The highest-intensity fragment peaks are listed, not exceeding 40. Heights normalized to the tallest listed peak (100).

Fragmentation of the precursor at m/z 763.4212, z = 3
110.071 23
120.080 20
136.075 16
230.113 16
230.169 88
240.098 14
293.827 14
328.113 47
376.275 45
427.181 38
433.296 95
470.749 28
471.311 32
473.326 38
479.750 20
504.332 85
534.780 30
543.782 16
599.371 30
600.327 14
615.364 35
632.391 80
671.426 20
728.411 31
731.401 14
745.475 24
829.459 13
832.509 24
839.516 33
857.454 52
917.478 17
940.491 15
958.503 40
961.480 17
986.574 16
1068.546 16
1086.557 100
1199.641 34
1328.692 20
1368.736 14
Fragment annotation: 230.113 = internal TQ; 230.169 = tag ion; 376.275 = y1; 433.296 = y2; 471.311 = b2; 504.332 = y3; 599.371 = b3; 615.364 = y4-NH3; 632.391 = y4; 728.411 = b4; 745.475 = y5; 829.459 = a5; 832.509 = y6; 857.454 = b5; 940.491 = b6-H2O; 958.503 = b6; 1068.546 = b7-H2O; 1086.557 = b7; 1199.641 = b8; 1328.692 = b9
Sequence: (tmt)-LQQEETQLEQSIQAGK(tmt)
Confidence: very high, 99%
Close rivals: none in contention
PTMs: a TMT 6/10/11-plex tag on the N-terminus and a TMT 6/10/11-plex tag on K16
Chemical formula: C92[13C]8H168N24[15N]2O34
Precursor mass error: -0.3 ppm
Explained intensity: 66%
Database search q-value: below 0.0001
Protein match: Epidermal growth factor receptor pathway substrate 15 like 1 (EPS15L1, A0ABI8AP85)
Position in protein: 586-601
Protein's organism: Felis catus
Observed mass: 2287.242 Da
Order not shown by the fragments: L1-Q2

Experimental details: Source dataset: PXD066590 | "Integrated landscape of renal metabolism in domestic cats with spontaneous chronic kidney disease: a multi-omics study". Source organism: Felis catus. Recorded for this sample: material: kidney cortex. Proteolytic enzyme: trypsin. Spectra were acquired on Orbitrap Fusion Lumos.